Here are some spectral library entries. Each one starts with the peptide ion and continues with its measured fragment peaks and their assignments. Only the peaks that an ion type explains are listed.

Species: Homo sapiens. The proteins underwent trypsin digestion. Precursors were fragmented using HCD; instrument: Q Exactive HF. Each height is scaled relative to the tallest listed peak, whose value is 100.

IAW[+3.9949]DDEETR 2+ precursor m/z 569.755
157.133, 57 "a2"; 158.092, 6 "y1-NH3"; 175.119, 20 "y1"; 185.128, 36 "b2"; 231.061, 2 "int(DD)";
245.076, 2 "int(DE)"; 258.158, 2 "y2-H2O"; 259.140, 9 "y2-NH3"; 262.118, 6 "int(AW[+3.9949])"; 276.166, 47 "y2";
306.109, 3 "int(W[+3.9949]D)"; 360.104, 3 "int(DDE)"; 374.117, 2 "int(DEE)"; 375.200, 1 "b3"; 387.199, 2 "y3-H2O";
405.209, 18 "y3"; 421.132, 1 "int(W[+3.9949]DD)"; 489.145, 2 "int(DDEE)"; 516.244, 7 "y4-H2O"; 534.252, 56 "y4";
631.267, 3 "y5-H2O"; 632.251, 4 "y5-NH3"; 649.278, 63 "y5"; 746.290, 4 "y6-H2O"; 747.281, 5 "y6-NH3";
764.305, 100 "y6"; 936.362, 4 "y7-H2O"; 937.354, 36 "y7-NH3"; 954.380, 71 "y7"; 1007.405, 5 "y8-H2O";
1008.386, 5 "y8-NH3"; 1025.416, 80 "y8"
P(correct): 90%